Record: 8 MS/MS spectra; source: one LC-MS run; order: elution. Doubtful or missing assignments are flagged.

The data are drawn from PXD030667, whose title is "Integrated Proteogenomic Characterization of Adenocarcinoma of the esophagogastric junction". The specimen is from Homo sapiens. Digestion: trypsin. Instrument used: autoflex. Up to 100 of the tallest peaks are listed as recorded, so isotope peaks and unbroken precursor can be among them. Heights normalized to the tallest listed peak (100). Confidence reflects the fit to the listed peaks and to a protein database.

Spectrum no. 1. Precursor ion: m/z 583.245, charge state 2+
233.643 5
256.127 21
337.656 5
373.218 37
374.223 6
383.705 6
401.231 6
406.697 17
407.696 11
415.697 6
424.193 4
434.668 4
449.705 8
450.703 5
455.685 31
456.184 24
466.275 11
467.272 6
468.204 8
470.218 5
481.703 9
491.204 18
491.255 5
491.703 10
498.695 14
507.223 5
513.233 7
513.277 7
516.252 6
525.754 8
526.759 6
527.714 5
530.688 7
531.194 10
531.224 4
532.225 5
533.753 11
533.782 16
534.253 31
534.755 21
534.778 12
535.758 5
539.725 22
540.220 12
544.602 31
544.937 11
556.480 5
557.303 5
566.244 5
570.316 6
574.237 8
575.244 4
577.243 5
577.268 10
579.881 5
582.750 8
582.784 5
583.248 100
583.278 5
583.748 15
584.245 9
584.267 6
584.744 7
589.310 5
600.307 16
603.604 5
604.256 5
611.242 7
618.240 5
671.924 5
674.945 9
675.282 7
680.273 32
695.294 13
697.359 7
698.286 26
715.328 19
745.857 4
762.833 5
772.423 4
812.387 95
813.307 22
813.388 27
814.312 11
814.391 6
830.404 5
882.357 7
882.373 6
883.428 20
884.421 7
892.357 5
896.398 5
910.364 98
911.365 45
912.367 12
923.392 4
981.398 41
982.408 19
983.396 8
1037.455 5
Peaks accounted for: 583.25 [precursor^2]; 910.36 [y8]; 812.39 [y8-H3PO4]; 911.37 [y8 M+1]; 981.40 [y9]; 373.22 [y3]; 680.27 [y6-H2O]; 534.25 [precursor-H3PO4^2]; 455.69 [y8^2]; 813.39 [y8-H3PO4 M+1]; 698.29 [y6]; 456.18 [y8^2 M+1]; 813.31 [y7]; 539.73 [y10^2]; 534.76 [precursor-H3PO4^2 M+1]; 256.13 [b3]; 883.43 [y9-H3PO4]; 982.41 [y9 M+1]; 715.33 [y7-H3PO4]; 491.20 [y9^2]; 406.70 [y8-H3PO4^2]; 600.31 [y6-H3PO4]; 583.75 [precursor^2 M+1]; 695.29 [b8-H3PO4]; 540.22 [y4]; 912.37 [y8 M+2]; 814.31 [y7 M+1]; 491.70 [y9^2 M+1]; 584.25 [precursor^2 M+2]; 468.20 [b5]; 574.24 [precursor-H2O^2]; 611.24 [y5]; 513.28 [y5-H3PO4]; 584.74 [precursor^2 M+3]; 814.39 [y8-H3PO4 M+2]; 374.22 [y3 M+1]; 892.36 [y8-H2O]; 531.22 [y10-NH3^2]
Candidate: SPAPDSAS(ph)PTR - high, 99%
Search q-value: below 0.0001; Source protein: T-box transcription factor TBX2 (TBX2, Q13207)

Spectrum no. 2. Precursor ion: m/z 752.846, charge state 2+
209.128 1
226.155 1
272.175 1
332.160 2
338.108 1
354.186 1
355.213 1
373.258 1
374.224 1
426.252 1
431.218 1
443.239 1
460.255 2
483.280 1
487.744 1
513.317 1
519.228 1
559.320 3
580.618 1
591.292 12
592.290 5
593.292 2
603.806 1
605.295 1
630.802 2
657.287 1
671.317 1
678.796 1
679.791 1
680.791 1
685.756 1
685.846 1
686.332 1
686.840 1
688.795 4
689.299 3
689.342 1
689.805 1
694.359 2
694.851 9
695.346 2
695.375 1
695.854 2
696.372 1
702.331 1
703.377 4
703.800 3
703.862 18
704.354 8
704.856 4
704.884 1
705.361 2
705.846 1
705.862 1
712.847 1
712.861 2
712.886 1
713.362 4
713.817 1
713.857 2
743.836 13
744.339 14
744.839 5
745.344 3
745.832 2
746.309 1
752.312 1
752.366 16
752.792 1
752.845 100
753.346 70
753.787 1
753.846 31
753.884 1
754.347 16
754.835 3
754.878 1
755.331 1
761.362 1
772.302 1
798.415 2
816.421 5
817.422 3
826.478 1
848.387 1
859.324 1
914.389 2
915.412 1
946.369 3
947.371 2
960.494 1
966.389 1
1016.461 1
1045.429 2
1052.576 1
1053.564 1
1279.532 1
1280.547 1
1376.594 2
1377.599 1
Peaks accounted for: 752.85 [precursor^2]; 753.35 [precursor^2 M+1]; 753.85 [precursor^2 M+2]; 703.86 [precursor-H3PO4^2]; 754.35 [precursor^2 M+3]; 744.34 [precursor-NH3^2]; 743.84 [precursor-H2O^2]; 591.29 [y5]; 592.29 [y5 M+1]; 744.84 [precursor-NH3^2 M+1]; 816.42 [b8-H3PO4]; 688.80 [y12^2]; 689.30 [y12^2 M+1]; 817.42 [b8-H3PO4 M+1]; 745.34 [precursor-NH3^2 M+2]; 946.37 [y8]; 559.32 [b5]; 947.37 [y8 M+1]; 460.26 [b4]; 1045.43 [y9]; 914.39 [b8]; 332.16 [PFS internal]; 1376.59 [y12]; 593.29 [y5 M+2]; 226.16 [b2]; 1279.53 [y11]; 859.32 [y7]; 209.13 [b2-NH3]; 848.39 [y8-H3PO4]; 679.79 [y12-H2O^2]; 689.81 [y12^2 M+2]; 761.36 [y7-H3PO4]; 772.30 [y6]; 657.29 [b12-NH3^2]; 1377.60 [y12 M+1]; 355.21 [b3-H2O]
Candidate: KPFSVSST(ph)PTMSR - fairly high, 90%
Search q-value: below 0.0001; Source protein: TATA element modulatory factor (TMF1, P82094)

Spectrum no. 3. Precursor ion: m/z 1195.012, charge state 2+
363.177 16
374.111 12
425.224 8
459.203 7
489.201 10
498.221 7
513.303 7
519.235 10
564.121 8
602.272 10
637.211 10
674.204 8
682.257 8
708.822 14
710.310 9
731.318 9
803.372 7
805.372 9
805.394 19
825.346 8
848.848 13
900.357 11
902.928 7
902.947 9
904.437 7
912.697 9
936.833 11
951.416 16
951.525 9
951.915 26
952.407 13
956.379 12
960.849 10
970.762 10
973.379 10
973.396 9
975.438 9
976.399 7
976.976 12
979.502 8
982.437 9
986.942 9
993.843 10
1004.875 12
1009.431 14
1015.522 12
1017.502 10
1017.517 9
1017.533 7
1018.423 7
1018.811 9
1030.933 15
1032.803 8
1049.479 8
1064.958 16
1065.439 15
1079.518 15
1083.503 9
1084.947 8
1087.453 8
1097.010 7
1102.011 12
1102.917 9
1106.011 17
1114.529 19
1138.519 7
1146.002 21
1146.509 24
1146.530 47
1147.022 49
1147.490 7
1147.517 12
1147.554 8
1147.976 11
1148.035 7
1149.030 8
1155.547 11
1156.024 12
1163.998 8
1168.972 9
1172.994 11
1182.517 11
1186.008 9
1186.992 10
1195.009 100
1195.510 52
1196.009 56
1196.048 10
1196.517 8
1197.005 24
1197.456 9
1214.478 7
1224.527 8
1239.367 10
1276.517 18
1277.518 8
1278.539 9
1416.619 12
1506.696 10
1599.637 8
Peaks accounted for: 1195.01 [precursor^2]; 1196.01 [precursor^2 M+2]; 1195.51 [precursor^2 M+1]; 951.92 [y16^2 M+1]; 1146.51 [precursor-H3PO4^2 M+1]; 1146.00 [precursor-H3PO4^2]; 805.39 [y7]; 1276.52 [b11-H3PO4]; 1064.96 [y18-NH3^2]; 951.42 [y16^2]; 708.82 [y12^2]; 956.38 [b8-NH3]; 1416.62 [y12]; 1015.52 [y9]; 1182.52 [y10]; 973.40 [b8]; 1186.01 [precursor-H2O^2]; 951.53 [y9-CH4SO]; 1277.52 [b11-H3PO4 M+1]; 1196.52 [precursor^2 M+3]
Candidate: DKEDPQEMPHS(ph)PLGSM(ox)PEIR - fairly high, 90%
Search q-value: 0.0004; Source protein: Sp110 nuclear body protein (SP110, Q9HB58)

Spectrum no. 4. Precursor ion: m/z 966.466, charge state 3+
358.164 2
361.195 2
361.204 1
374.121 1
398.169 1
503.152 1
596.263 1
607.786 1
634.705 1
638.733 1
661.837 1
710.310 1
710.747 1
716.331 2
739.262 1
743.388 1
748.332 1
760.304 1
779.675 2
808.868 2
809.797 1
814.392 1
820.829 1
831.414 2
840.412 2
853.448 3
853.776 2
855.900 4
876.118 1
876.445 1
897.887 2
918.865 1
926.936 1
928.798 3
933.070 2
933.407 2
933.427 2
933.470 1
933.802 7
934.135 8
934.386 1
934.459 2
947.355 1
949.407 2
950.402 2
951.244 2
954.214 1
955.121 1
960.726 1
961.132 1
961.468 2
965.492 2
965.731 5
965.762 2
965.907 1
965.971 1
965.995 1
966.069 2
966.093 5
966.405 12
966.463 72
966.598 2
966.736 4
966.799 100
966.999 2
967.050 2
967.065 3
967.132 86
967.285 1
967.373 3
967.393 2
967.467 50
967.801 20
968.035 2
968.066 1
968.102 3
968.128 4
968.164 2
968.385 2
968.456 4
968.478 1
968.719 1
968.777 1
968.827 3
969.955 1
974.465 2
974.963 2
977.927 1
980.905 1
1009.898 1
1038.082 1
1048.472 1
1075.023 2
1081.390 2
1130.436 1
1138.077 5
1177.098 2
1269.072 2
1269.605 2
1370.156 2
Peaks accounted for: 966.80 [precursor^3 M+1]; 966.46 [precursor^3]; 934.14 [precursor-H3PO4^3 M+1]; 933.80 [precursor-H3PO4^3]; 1138.08 [y21^2]; 855.90 [y16^2]; 1269.07 [b25^2]; 361.20 [y2]; 743.39 [y6]
Candidate: S(ph)SSPALKPKPNPPSPENTASSAPVDWR - very low, 30%; SSS(ph)PALKPKPNPPSPENTASSAPVDWR - very low, 20%; SS(ph)SPALKPKPNPPSPENTASSAPVDWR - very low, 5%

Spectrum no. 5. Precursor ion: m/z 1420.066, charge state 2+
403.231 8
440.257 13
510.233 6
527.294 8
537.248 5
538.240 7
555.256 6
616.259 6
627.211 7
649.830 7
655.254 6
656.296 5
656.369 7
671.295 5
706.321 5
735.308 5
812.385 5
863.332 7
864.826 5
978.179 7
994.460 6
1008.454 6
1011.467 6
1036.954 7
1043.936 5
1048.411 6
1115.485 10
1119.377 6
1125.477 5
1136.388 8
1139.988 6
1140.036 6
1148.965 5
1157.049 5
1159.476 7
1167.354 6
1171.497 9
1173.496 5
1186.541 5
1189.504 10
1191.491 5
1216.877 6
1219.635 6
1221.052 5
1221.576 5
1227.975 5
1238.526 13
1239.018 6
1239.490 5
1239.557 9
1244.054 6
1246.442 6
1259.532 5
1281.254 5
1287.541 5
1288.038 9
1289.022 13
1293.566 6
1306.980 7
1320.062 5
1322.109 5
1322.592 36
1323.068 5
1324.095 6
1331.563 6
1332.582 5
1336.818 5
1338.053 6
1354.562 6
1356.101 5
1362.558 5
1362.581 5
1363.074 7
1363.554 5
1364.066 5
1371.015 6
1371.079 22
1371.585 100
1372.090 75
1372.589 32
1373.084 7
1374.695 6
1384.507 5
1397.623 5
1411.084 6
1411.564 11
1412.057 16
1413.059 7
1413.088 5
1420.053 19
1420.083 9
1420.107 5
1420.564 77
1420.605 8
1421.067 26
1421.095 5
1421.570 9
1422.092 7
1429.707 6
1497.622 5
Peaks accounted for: 1371.08 [precursor-H3PO4^2]; 1412.06 [precursor-NH3^2 M+1]; 1238.53 [b24-H3PO4^2]; 440.26 [b4-H3PO4]; 1411.56 [precursor-NH3^2]; 1171.50 [y11]; 1288.04 [b24^2 M+1]; 527.29 [b5-H3PO4]; 1136.39 [b9]; 863.33 [y7]; 538.24 [b4]; 1119.38 [b9-NH3]; 1239.02 [b24-H3PO4^2 M+1]; 1008.45 [b20-H3PO4^2]; 1411.08 [precursor-H2O^2]; 1048.41 [b20-H2O^2]; 1287.54 [b24^2]; 1125.48 [b10-H3PO4]; 735.31 [b6-H2O]; 1173.50 [b22^2]
Candidate: S(ph)RTLSQS(ph)SESGTLSSGPPGHTMEVSC(cam) - very low, 25%; S(ph)RTLSQSS(ph)ESGTLSSGPPGHTMEVSC(cam) - very low, 25%; S(ph)RTLSQSSES(ph)GTLSSGPPGHTMEVSC(cam) - very low, 10%; S(ph)RTLS(ph)QSSESGTLSSGPPGHTMEVSC(cam) - very low, 10%

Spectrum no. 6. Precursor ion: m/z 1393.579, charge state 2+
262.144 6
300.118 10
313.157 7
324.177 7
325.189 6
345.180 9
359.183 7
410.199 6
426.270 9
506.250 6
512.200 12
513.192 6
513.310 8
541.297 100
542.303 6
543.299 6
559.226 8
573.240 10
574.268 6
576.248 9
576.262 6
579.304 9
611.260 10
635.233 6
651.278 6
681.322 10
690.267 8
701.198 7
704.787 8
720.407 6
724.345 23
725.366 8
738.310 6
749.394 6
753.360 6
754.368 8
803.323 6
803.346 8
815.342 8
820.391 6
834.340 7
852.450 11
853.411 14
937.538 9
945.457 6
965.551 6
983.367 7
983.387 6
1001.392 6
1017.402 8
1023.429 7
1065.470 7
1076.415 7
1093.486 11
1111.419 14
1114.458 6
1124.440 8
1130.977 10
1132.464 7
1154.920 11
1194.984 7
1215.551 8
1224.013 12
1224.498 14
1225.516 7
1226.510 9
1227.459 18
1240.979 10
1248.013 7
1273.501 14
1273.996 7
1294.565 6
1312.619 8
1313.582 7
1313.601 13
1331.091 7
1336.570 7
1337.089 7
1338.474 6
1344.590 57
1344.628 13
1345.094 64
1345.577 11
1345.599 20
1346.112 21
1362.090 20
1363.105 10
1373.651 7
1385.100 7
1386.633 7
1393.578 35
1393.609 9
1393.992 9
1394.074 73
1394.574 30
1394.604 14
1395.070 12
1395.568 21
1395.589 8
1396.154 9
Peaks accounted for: 541.30 [b5]; 1394.07 [precursor^2 M+1]; 1345.09 [precursor-H3PO4^2 M+1]; 1344.59 [precursor-H3PO4^2]; 1393.58 [precursor^2]; 1394.57 [precursor^2 M+2]; 1346.11 [precursor-H3PO4^2 M+3]; 1345.60 [precursor-H3PO4^2 M+2]; 1111.42 [y9]; 512.20 [PSDPD internal]; 1224.01 [y22-H3PO4^2]; 1395.07 [precursor^2 M+3]; 852.45 [b8]; 300.12 [PSD internal]; 426.27 [b4]; 1017.40 [y17^2]; 704.79 [y12-H3PO4^2]; 542.30 [b5 M+1]; 738.31 [y6]
Candidate: KLPSDPDVLEGEVT(ph)DEDEEAEM(ox)SR - fairly high, 90%
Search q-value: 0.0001; Source protein: Inactive phospholipase C-like protein 1 (PLCL1, Q15111)

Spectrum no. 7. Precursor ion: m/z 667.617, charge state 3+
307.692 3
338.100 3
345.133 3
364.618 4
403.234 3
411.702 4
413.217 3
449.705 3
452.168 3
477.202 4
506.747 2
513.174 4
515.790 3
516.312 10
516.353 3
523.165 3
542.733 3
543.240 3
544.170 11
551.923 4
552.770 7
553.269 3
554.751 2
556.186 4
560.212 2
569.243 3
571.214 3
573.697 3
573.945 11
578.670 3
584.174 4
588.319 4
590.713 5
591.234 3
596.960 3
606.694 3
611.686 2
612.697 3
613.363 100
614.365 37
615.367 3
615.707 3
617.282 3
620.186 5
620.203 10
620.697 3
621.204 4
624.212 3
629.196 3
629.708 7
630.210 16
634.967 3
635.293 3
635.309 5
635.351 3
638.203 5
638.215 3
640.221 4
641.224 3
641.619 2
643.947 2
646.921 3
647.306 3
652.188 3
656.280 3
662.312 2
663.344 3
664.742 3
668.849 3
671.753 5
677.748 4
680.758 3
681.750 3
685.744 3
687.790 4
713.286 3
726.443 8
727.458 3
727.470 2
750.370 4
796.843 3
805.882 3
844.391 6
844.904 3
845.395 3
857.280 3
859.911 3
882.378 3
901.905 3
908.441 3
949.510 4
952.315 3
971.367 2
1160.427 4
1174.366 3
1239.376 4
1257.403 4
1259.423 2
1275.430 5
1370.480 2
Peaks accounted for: 613.36 [y5]; 614.37 [y5 M+1]; 544.17 [b9^2]; 516.31 [y4]; 726.44 [y6]; 629.71 [b11-NH3^2]; 1275.43 [b11]; 1257.40 [b11-H2O]; 615.37 [y5 M+2]; 629.20 [b11-H2O^2]; 857.28 [b7]; 1174.37 [b10]; 634.97 [precursor-H3PO4^3]; 638.22 [b11^2]; 403.23 [y3]; 685.74 [b12-H2O^2]; 1370.48 [b12-H2O]
Candidate: SQSSHSY(ph)DDSTLPLIDR - very low, 20%; SQS(ph)SHSYDDSTLPLIDR - very low, 20%; SQSSHS(ph)YDDSTLPLIDR - very low, 20%; SQSS(ph)HSYDDSTLPLIDR - very low, 20%
Source protein: Catenin delta-1 (CTNND1, O60716)

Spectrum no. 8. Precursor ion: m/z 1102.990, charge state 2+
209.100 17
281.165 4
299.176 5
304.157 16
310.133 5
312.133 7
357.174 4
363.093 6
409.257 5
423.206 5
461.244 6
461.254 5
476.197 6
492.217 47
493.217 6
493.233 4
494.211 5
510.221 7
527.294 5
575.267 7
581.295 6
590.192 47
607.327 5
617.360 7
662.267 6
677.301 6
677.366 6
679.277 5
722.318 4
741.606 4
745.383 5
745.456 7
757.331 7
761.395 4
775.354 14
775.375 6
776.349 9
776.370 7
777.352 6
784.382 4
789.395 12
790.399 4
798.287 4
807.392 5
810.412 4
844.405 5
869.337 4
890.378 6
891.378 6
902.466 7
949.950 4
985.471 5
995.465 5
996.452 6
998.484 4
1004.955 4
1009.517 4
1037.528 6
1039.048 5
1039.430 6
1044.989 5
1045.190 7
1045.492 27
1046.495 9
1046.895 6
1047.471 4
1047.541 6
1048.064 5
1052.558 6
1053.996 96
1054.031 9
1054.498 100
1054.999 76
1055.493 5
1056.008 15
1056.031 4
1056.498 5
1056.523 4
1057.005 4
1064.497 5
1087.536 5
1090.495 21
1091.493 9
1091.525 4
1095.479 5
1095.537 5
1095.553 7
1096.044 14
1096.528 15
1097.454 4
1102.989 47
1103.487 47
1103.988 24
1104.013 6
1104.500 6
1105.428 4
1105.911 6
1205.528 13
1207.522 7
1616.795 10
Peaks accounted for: 1054.50 [precursor-H3PO4^2 M+1]; 1054.00 [precursor-H3PO4^2]; 1055.00 [precursor-H3PO4^2 M+2]; 492.22 [b5-H3PO4]; 590.19 [b5]; 1090.50 [y9]; 209.10 [b2]; 304.16 [y2]; 775.35 [y6]; 1205.53 [y10]; 789.40 [b8-H3PO4]; 1091.49 [y9 M+1]; 757.33 [y6-H2O]; 902.47 [b9-H3PO4]; 493.22 [b5-H3PO4 M+1]; 891.38 [y7 M+1]; 890.38 [y7]; 662.27 [y5]; 1055.49 [precursor-H3PO4^2 M+3]; 985.47 [y8-H2O]; 1097.45 [b10-H2O]; 357.17 [LNE internal]; 790.40 [b8-H3PO4 M+1]; 949.95 [y17-H3PO4^2]; 869.34 [b8-H2O]
Candidate: HAVS(ph)DPSILDSLDLNEDER - high, 98%
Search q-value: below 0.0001; Source protein: Eukaryotic translation initiation factor 2 subunit 1 (EIF2S1, P05198)